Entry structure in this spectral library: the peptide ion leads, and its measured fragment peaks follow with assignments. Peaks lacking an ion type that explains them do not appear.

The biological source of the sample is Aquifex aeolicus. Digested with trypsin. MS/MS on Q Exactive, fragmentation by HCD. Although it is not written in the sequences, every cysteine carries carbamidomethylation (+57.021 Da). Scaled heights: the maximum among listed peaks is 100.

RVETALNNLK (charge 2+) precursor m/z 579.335
200.140 5 internal LN-CO
203.103 20 internal ET-CO
228.134 8 internal LN
229.094 12 internal NN
231.097 9 internal ET
260.197 21 y_2
335.698 5 b_6(2+)
342.177 5 internal LNN
357.213 6 y_3-NH3
374.240 9 y_3
385.218 7 b_3
392.722 7 b_7(2+)
441.229 8 b_8-NH3(2+)
449.741 18 b_8(2+)
471.256 6 y_4-NH3
486.266 5 b_4
488.284 7 y_4
506.282 8 b_9(2+)
557.304 33 b_5
570.331 7 precursor-H2O(2+)
570.824 51 precursor-NH3(2+)
642.392 13 a_6
670.387 44 b_6
756.441 6 a_7
767.403 6 b_7-NH3
784.430 59 b_7
870.478 16 a_8
898.474 100 b_8
983.564 30 y_9-H2O
994.539 5 b_9-NH3
1011.555 28 b_9
Confidence: very high, 99%

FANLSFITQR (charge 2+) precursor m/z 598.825
175.119 13 y_1
186.088 6 internal AN
191.118 30 a_2
200.139 17 internal NL-CO
219.113 30 b_2
228.134 8 internal NL
233.165 29 internal FI-CO
261.160 42 internal FI
333.155 36 b_3
387.199 4 y_3-NH3
404.225 16 y_3
517.310 19 y_4
664.378 40 y_5
751.409 100 y_6
776.396 4 b_7-NH3
864.493 27 y_7
961.513 8 y_8-NH3
978.536 38 y_8
1049.570 12 y_9
Confidence: very high, 99%

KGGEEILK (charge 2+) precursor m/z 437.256
169.097 8 b_2-NH3
242.185 6 y_2-H2O
260.198 23 y_2
373.135 14 internal GGEE
373.285 7 y_3
428.743 60 precursor-NH3(2+)
484.204 14 b_5-NH3
501.230 18 b_5
586.321 13 a_6
596.304 8 b_6-H2O
597.290 14 b_6-NH3
614.316 32 b_6
688.386 15 y_6
727.398 24 b_7
745.409 100 y_7
Confidence: very high, 98%

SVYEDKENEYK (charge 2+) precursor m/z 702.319
159.113 100 a_2
187.107 38 b_2
310.177 37 y_2
553.264 19 y_4
609.271 51 y_9(2+)
925.435 34 y_7
1054.468 32 y_8
1217.539 64 y_9
Confidence: very high, 99%

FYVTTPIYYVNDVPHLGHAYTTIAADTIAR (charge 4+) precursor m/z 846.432
183.149 36 internal PI-CO
187.071 13 internal AD
201.124 8 internal VT
211.144 32 internal PI
258.108 21 internal AAD
283.144 100 a_2
311.139 90 b_2
327.132 8 internal YY
374.208 24 internal PIY
410.207 15 b_3
460.287 16 y_4
537.270 13 internal PIYY
542.281 12 internal PHLGH
575.316 9 y_5
594.292 14 b_5-H2O
636.338 8 y_18(3+)
646.353 22 y_6
717.389 39 y_7
830.478 12 y_8
904.475 64 y_17(2+)
924.479 27 y_25(3+)
931.523 14 y_9
954.005 19 y_18(2+)
1011.526 12 y_19(2+)
1032.568 15 y_10
1068.546 31 y_20(2+)
1118.078 31 y_21(2+)
1195.626 14 y_11
1199.610 33 y_22(2+)
1266.667 12 y_12
1281.153 36 y_23(2+)
1386.211 11 y_25(2+)
1460.746 19 y_14
1807.934 11 y_17
Confidence: very high, 99%